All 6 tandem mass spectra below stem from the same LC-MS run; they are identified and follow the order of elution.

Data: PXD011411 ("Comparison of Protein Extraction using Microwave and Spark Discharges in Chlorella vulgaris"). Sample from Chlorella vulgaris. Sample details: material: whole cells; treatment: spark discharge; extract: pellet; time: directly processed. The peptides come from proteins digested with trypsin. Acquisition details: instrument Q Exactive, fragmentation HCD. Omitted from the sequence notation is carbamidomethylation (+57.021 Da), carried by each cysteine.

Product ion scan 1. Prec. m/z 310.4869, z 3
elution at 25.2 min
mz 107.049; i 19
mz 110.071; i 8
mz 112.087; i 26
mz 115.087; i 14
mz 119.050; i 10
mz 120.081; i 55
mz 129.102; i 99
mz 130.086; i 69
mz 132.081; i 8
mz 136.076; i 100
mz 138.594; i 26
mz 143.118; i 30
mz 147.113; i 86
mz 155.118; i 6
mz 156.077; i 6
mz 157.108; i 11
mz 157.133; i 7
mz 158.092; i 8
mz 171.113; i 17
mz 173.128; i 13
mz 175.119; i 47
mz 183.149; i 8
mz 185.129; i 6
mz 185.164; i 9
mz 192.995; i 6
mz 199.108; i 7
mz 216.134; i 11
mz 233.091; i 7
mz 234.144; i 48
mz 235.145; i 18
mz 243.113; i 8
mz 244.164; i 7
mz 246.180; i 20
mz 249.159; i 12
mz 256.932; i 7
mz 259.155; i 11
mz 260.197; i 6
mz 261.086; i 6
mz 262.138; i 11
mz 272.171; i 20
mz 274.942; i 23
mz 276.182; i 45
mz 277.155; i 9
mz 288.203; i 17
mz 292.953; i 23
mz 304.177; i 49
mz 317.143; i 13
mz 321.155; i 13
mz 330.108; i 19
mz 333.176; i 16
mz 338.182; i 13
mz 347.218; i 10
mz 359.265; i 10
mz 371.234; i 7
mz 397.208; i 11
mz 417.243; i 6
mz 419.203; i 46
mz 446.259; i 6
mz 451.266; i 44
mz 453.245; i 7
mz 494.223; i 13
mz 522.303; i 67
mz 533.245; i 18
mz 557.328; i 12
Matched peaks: 147.11 [y1]; 234.14 [y2]; 397.21 [y3]; 199.11 [y3 2+]; 304.18 [b2]; 419.20 [b3]; 533.25 [b4]; 129.10 [y1-H2O]; 130.09 [y1-NH3]; 216.13 [y2-H2O]; 494.22 [y4-NH3]; 276.18 [a2]; 112.09 [immonium R-NH3]; 120.08 [immonium F]; 136.08 [immonium Y]
Best candidate: RFDNYSK [95%]
PTMs: none
Share of listed intensity explained: 49%
Neutral mass: 928.439 Da

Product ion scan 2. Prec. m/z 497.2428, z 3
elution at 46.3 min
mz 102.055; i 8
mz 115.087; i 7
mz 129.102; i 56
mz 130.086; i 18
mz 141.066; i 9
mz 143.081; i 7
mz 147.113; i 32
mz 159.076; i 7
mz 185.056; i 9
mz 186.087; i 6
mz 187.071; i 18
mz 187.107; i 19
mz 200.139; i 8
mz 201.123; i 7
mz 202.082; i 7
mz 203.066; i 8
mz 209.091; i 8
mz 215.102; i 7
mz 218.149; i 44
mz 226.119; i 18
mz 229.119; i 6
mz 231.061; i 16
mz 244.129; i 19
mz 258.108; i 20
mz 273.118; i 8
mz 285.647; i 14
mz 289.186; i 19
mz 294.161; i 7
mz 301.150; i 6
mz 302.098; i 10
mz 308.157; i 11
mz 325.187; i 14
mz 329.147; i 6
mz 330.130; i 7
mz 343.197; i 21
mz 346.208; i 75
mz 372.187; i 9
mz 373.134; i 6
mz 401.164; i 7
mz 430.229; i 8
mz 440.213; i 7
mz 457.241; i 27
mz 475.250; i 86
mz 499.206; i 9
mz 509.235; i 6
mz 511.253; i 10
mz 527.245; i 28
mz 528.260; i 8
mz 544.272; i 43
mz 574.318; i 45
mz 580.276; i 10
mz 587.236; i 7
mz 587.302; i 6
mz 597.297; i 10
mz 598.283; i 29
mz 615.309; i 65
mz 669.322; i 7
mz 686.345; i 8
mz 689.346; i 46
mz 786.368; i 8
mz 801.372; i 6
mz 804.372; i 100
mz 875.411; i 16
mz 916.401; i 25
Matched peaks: 147.11 [y1]; 218.15 [y2]; 289.19 [y3]; 346.21 [y4]; 475.25 [y5]; 574.32 [y6]; 689.35 [y7]; 804.37 [y8]; 875.41 [y9]; 244.13 [b2]; 343.20 [b3]; 430.23 [b4]; 544.27 [b5]; 615.31 [b6]; 308.16 [b6 2+]; 686.35 [b7]; 801.37 [b8]; 916.40 [b9]; 129.10 [y1-H2O]; 130.09 [y1-NH3]; 200.14 [y2-H2O]; 201.12 [y2-NH3]; 457.24 [y5-H2O]; 786.37 [y8-H2O]; 226.12 [b2-H2O]; 325.19 [b3-H2O]; 527.25 [b5-NH3]; 597.30 [b6-H2O]; 598.28 [b6-NH3]; 669.32 [b7-NH3]; 115.09 [int. AA-CO]; 143.08 [int. AA]; 159.08 [int. AD-CO]; 186.09 [int. NA]; 187.07 [int. AD]; 187.11 [int. VS]; 202.08 [int. SN]; 203.07 [int. DD-CO]; 215.10 [int. DV]; 229.12 [int. VE]; 231.06 [int. DD]; 258.11 [int. AAD]; 273.12 [int. SNA]; 301.15 [int. VSN]; 302.10 [int. ADD]; 329.15 [int. EGAA]; 330.13 [int. DDV]; 372.19 [int. VSNA]; 373.13 [int. AADD]; 401.16 [int. ADDV]; 102.06 [immonium E]
Best candidate: DKVSNAADDVEGAAK [99%]
PTMs: none
Share of listed intensity explained: 91%
Neutral mass: 1488.707 Da

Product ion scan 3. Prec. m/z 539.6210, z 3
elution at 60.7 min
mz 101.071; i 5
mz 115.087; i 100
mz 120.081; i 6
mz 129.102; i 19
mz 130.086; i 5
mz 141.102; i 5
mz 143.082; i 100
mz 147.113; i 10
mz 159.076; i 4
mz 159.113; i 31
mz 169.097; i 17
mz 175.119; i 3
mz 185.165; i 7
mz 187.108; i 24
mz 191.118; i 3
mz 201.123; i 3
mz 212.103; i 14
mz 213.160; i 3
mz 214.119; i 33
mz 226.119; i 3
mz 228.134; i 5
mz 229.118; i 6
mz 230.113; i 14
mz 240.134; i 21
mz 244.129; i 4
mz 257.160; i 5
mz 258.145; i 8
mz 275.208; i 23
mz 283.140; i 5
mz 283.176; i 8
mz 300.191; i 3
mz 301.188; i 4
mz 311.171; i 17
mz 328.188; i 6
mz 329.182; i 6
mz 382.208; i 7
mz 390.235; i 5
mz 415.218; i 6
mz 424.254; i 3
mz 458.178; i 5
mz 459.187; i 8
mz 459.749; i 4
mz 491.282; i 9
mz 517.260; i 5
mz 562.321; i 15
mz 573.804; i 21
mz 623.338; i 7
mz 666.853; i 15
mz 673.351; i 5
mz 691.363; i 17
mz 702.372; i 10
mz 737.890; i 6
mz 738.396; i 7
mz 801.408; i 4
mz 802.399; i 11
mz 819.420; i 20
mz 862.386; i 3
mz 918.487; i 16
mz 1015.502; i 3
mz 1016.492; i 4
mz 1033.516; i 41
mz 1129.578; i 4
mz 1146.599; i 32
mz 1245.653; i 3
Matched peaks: 147.11 [y1]; 275.21 [y2]; 390.24 [y3]; 491.28 [y4]; 562.32 [y5]; 691.36 [y6]; 819.42 [y7]; 918.49 [y8]; 459.75 [y8 2+]; 1033.52 [y9]; 517.26 [y9 2+]; 1146.60 [y10]; 573.80 [y10 2+]; 623.34 [y11 2+]; 666.85 [y12 2+]; 702.37 [y13 2+]; 737.89 [y14 2+]; 143.08 [b2]; 214.12 [b3]; 129.10 [y1-H2O]; 130.09 [y1-NH3]; 187.11 [y3-NH3 2+]; 673.35 [y6-H2O]; 801.41 [y7-H2O]; 802.40 [y7-NH3]; 1015.50 [y9-H2O]; 1016.49 [y9-NH3]; 1129.58 [y10-NH3]; 115.09 [a2]; 159.08 [int. AS]; 185.17 [int. VL-CO]; 201.12 [int. LD-CO]; 212.10 [int. AAS-H2O]; 213.16 [int. VL]; 228.13 [int. VQ]; 229.12 [int. LD]; 230.11 [int. AAS]; 240.13 [int. ASV-H2O]; 244.13 [int. DK]; 258.15 [int. ASV]; 300.19 [int. SVL]; 328.19 [int. VLD]; 329.18 [int. AASV]; 415.22 [int. SVLD]; 101.07 [immonium Q]; 738.40 [y14 2+ iso1]
Best candidate: AAAASVLDVQEATDKK [99%]
PTMs: none
Share of listed intensity explained: 83%
Neutral mass: 1615.841 Da

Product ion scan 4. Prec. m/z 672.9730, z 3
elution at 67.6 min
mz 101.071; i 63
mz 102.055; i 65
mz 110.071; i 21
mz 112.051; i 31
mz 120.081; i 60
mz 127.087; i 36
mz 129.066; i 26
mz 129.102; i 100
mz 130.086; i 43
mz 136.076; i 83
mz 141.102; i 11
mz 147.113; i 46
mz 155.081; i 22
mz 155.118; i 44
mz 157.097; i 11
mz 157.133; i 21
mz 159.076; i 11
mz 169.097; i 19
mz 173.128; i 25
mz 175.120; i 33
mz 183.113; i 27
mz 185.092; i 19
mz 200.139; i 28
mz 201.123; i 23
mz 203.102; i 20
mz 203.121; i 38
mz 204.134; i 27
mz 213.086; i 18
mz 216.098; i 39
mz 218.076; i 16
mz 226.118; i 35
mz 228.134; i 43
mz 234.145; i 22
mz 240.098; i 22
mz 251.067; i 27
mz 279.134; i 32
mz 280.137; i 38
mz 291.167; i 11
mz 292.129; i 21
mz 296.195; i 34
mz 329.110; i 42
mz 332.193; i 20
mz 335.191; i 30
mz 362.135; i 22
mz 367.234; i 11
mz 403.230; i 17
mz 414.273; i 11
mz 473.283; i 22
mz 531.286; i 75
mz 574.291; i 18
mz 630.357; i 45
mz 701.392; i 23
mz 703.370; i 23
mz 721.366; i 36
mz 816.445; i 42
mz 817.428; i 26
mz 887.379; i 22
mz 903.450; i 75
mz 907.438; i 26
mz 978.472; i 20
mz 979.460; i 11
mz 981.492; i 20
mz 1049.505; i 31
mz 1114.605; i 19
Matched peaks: 147.11 [y1]; 234.15 [y2]; 335.19 [y3]; 887.38 [y7]; 203.10 [b2]; 531.29 [b5]; 630.36 [b6]; 129.10 [y1-H2O]; 130.09 [y1-NH3]; 185.09 [b2-H2O]; 101.07 [immonium Q]; 102.06 [immonium E]; 120.08 [immonium F]
Best candidate: TTTNIVQGDEAM[Oxidation]EFETSK [90%]
PTMs: oxidation on M12
Share of listed intensity explained: 30%
Neutral mass: 2015.897 Da

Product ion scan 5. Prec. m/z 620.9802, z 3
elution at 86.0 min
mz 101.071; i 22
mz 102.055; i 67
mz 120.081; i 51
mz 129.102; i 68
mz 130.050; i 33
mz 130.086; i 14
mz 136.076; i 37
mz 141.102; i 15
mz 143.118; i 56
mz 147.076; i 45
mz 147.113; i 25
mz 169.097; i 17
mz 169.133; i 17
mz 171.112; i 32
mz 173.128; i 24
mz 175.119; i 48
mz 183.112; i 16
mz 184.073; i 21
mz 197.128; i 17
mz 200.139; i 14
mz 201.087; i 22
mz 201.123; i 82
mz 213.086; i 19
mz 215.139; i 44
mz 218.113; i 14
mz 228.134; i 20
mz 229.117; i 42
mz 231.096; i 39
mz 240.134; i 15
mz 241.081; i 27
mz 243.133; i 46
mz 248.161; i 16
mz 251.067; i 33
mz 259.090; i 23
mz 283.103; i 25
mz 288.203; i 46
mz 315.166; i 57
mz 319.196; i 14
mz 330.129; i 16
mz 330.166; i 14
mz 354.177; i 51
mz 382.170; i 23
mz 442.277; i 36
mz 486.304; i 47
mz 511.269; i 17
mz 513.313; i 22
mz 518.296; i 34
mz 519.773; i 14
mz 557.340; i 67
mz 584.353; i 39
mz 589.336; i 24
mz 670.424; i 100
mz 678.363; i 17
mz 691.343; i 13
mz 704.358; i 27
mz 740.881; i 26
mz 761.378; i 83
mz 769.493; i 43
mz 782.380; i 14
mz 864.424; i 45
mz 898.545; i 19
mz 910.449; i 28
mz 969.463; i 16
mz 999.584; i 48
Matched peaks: 147.11 [y1]; 248.16 [y2]; 319.20 [y3]; 518.30 [y6]; 589.34 [y7]; 704.36 [y8]; 761.38 [y9]; 171.11 [b2]; 228.13 [b3]; 315.17 [b4]; 129.10 [y1-H2O]; 130.09 [y1-NH3]; 354.18 [b5-H2O]; 969.46 [b12-H2O]; 143.12 [a2]; 200.14 [a3]; 330.17 [int. ESL]; 102.06 [immonium E]
Best candidate: GIGSGIGSAAESLGDAGAAATK [90%]
PTMs: none
Share of listed intensity explained: 30%
Neutral mass: 1859.919 Da

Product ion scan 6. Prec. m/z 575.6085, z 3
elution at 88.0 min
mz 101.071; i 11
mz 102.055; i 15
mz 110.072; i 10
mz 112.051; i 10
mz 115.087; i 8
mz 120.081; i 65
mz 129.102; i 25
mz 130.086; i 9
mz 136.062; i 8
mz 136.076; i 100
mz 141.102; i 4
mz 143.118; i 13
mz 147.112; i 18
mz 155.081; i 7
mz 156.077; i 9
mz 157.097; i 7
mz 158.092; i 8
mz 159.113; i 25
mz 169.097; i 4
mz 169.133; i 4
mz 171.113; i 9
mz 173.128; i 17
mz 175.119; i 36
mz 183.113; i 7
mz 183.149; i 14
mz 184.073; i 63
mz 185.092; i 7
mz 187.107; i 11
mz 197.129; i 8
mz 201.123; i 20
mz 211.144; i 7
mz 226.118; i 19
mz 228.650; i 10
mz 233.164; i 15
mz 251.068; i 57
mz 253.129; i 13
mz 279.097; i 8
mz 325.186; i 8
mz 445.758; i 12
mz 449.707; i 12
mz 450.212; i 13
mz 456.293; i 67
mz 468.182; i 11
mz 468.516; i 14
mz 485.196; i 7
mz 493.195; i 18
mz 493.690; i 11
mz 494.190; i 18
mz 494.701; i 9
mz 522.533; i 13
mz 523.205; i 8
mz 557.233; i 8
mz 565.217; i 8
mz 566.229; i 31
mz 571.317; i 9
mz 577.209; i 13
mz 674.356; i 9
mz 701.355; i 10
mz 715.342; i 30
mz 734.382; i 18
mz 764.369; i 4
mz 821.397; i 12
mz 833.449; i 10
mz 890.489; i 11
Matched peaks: 175.12 [y1]; 456.29 [y4]; 228.65 [y4 2+]; 571.32 [y5]; 734.38 [y6]; 833.45 [y7]; 187.11 [b2]; 158.09 [y1-NH3]; 169.10 [b2-H2O]; 159.11 [a2]; 102.06 [immonium E]; 136.08 [immonium Y]
Best candidate: SVDNPSYEVYDPIAR [90%]
PTMs: none
Share of listed intensity explained: 29%
Neutral mass: 1723.804 Da